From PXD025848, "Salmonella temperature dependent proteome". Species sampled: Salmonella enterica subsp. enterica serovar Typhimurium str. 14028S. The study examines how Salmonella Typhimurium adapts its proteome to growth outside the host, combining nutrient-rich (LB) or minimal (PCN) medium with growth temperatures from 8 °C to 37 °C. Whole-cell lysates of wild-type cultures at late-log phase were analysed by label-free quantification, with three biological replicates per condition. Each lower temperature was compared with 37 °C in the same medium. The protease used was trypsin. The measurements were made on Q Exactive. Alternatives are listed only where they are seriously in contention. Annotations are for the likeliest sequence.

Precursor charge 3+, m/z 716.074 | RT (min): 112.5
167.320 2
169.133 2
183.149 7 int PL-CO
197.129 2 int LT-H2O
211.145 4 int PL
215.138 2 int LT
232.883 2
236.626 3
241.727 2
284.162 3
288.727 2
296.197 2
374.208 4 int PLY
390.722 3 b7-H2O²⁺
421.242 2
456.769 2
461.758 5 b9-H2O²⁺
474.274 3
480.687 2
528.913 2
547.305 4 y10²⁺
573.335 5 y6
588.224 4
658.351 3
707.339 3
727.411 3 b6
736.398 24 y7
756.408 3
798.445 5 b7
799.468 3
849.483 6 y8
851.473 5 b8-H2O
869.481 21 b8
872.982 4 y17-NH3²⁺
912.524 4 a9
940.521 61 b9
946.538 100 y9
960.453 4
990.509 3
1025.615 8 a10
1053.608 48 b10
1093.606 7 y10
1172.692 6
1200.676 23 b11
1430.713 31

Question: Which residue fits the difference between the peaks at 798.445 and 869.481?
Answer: That is a gap of 71.036, so it matches alanine (A) (residue mass 71.037).

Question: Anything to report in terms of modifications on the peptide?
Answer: Modifications to report: none.

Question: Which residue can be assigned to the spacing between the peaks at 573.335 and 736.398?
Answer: It works out to 163.063, which fits tyrosine (Y) (residue mass 163.063).

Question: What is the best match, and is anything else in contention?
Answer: IRDQLTAAALFPLYVNAAAK (0.99)

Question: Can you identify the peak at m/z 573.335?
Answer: m/z 573.335, ion y6, the last 6 residues (VNAAAK), charge 1+.